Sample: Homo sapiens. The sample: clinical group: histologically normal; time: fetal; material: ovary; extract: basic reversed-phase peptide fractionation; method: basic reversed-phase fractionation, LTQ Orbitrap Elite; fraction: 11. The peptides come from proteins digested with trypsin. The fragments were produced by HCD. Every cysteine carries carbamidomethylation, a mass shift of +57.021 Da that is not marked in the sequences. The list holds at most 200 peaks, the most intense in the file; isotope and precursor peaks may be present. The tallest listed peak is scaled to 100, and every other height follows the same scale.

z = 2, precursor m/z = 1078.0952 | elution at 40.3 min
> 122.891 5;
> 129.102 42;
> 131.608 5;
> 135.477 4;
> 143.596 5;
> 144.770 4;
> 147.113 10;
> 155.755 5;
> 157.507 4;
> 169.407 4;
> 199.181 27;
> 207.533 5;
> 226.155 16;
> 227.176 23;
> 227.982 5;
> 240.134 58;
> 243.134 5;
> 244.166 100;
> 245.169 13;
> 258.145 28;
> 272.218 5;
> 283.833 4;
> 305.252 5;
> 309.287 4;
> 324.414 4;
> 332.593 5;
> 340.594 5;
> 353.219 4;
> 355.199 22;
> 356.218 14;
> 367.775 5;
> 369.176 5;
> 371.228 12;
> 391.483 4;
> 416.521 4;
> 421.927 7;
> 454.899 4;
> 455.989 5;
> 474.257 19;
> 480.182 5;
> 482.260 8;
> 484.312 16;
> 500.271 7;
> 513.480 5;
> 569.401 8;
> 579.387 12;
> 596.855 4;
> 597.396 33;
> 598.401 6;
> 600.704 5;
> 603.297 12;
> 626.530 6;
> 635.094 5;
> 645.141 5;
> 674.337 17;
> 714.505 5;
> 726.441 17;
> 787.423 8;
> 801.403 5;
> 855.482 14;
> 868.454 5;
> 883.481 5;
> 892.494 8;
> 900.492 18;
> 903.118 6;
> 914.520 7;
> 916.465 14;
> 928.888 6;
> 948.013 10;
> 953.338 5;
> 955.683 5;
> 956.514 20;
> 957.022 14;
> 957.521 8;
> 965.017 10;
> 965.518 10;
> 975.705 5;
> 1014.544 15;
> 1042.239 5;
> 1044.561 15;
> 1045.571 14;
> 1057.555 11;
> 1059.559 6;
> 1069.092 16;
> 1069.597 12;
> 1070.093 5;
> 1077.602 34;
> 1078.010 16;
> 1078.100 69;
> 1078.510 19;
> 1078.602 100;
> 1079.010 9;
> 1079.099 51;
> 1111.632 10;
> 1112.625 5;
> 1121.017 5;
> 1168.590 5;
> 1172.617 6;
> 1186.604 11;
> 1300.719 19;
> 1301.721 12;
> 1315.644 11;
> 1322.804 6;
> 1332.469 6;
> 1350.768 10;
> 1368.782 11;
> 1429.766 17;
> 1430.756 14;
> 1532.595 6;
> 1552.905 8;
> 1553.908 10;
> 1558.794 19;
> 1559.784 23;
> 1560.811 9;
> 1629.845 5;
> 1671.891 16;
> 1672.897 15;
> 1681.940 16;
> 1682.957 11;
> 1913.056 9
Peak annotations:
y(1)+	147.113
y(2)+	244.166
y(4)+	474.257
y(5)+	603.297
y(6)+	674.337
y(7)+	787.423
y(8)+	916.465
y(9)+	1044.561
y(10)+	1172.617
y(11)+	1300.719
y(12)+	1429.766
y(13)+	1558.794
y(14)+	1671.891
y(15)++	900.492
y(16)++	965.017
b(2)+	227.176
b(3)+	356.218
b(4)+	484.312
b(5)+	597.396
b(6)+	726.441
b(7)+	855.482
b(9)+	1111.632
b(11)+	1368.782
b(13)+	1552.905
b(14)+	1681.940
b(16)++	956.514
y(1)-H2O+	129.102
y(2)-H2O+	226.155
y(3)-H2O+	355.199
b(5)-H2O+	579.387
b(11)-H2O+	1350.768
b(15)-NH3++	883.481
b(16)-NH3++	948.013
a(2)+	199.181
a(5)+	569.401
prec-H2O++	1069.092
prec++	1078.100
internal EK-H2O	240.134
internal LE	243.134
internal EK	258.145
internal LEK-H2O	353.219
internal LEK	371.228
internal EKIE	500.271
y(2)+ isotope	245.169
b(5)+ isotope	598.401
b(16)++ isotope	957.022
b(16)++ 2nd isotope	957.521
y(16)++ isotope	965.518
y(9)+ isotope	1045.571
prec-H2O++ isotope	1069.597
prec-H2O++ 2nd isotope	1070.093
prec++ isotope	1078.602
prec++ 2nd isotope	1079.099
y(11)+ isotope	1301.721
b(13)+ isotope	1553.908
y(13)+ isotope	1559.784
y(14)+ isotope	1672.897
b(14)+ isotope	1682.957
Sequences that fit: {"LLEKIEEKQKELAETEPK": "99%"}
PTMs: none
Backbone bonds with an ion: 15 of 17
Source protein: Structural maintenance of chromosomes protein 3 (SMC3, Q9UQE7)
Precursor neutral mass: 2154.176 Da